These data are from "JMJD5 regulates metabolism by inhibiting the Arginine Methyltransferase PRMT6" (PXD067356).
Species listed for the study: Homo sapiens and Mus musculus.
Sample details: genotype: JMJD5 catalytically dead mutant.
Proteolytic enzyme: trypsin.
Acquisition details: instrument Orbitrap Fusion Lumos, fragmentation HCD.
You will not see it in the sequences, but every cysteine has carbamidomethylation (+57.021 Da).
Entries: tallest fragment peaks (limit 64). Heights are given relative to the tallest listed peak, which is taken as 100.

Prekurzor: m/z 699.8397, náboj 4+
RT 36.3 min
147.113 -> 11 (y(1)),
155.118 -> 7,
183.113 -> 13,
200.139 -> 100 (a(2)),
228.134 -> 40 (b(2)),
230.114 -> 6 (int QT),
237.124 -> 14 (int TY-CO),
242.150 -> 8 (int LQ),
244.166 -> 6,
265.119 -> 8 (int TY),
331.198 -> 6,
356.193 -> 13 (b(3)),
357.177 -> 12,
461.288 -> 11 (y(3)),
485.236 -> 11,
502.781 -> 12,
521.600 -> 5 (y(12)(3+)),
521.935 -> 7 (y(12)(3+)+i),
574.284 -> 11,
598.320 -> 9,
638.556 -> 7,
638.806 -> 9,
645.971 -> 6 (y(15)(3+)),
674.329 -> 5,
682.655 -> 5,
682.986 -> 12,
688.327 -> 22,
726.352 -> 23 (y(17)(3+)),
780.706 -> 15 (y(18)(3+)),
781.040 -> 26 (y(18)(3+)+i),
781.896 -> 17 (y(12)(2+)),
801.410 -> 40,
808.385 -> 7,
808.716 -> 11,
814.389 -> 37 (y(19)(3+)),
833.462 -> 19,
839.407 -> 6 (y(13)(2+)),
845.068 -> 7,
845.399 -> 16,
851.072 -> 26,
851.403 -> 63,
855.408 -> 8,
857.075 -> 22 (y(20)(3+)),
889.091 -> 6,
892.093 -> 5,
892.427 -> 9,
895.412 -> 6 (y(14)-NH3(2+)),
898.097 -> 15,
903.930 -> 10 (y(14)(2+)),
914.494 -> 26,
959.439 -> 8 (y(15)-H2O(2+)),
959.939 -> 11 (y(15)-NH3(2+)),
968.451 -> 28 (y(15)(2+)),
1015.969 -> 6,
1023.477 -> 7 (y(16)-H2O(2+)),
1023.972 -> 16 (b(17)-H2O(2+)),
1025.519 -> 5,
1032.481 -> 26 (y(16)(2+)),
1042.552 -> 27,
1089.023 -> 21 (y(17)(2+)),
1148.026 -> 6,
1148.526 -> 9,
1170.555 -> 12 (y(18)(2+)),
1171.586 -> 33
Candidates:
1. NLQTYLQEEDTRMQQADRDWKK: 99%
Modified residues: none; Calculated monoisotopic mass: 2795.3297 Da; Share of listed intensity explained: 51%; Neutral mass: 2795.330 Da
Likely interfering peptide: NLEQILNGGESPK/2 at m/z 699.87, with y(2) (244.166), y(3) (331.198), b(3) (357.177), b(4) (485.236), y(6) (574.284), b(5) (598.320), y(7) (688.327), y(8) (801.410), y(9) (914.494), y(10) (1042.552)